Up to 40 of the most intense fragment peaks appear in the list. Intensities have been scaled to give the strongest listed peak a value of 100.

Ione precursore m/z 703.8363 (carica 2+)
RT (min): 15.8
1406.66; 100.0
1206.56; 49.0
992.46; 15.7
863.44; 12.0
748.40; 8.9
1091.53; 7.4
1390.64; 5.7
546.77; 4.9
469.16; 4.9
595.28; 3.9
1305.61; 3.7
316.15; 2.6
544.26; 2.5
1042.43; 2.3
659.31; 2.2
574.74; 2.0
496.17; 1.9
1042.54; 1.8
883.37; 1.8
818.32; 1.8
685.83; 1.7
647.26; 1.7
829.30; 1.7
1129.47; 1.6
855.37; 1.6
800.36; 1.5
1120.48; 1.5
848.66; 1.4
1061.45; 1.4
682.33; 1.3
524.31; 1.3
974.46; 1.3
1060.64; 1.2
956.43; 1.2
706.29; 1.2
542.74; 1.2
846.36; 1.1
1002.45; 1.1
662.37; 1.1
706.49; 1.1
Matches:
1. TVDVEDSHYTIK (confident)
Molecular formula: C61H95N15O23; Error: -10.3 ppm; Intensity explained: 79%; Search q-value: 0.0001; Protein: Nucleoporin Pom152 (PDIGIT_LOCUS12033, A0A9W4UQE6); Location: 711-722
Peak labels:
1406.66; 100.0 = precursor
1206.56; 49.0 = y10
992.46; 15.7 = y8
863.44; 12.0 = n/a
748.40; 8.9 = y6
1091.53; 7.4 = y9
1390.64; 5.7 = n/a
546.77; 4.9 = n/a
469.16; 4.9 = int. EDSH
595.28; 3.9 = y10-NH3++
1305.61; 3.7 = y11
316.15; 2.6 = b3
544.26; 2.5 = b5
1042.43; 2.3 = n/a
659.31; 2.2 = n/a
574.74; 2.0 = n/a
496.17; 1.9 = n/a
1042.54; 1.8 = n/a
883.37; 1.8 = b8
818.32; 1.8 = n/a
685.83; 1.7 = n/a
647.26; 1.7 = n/a
829.30; 1.7 = n/a
1129.47; 1.6 = b10-H2O
855.37; 1.6 = a8
800.36; 1.5 = n/a
1120.48; 1.5 = n/a
848.66; 1.4 = n/a
1061.45; 1.4 = n/a
682.33; 1.3 = n/a
524.31; 1.3 = y4
974.46; 1.3 = y8-H2O
1060.64; 1.2 = n/a
956.43; 1.2 = n/a
706.29; 1.2 = n/a
542.74; 1.2 = n/a
846.36; 1.1 = n/a
1002.45; 1.1 = n/a
662.37; 1.1 = n/a
706.49; 1.1 = n/a

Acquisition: The sample was sourced from Periconia digitata. The sample: strain: Y3 (CNCM I-4278); material: mycelium. Proteolysis: trypsin. Mass spectrometer: timsTOF Pro.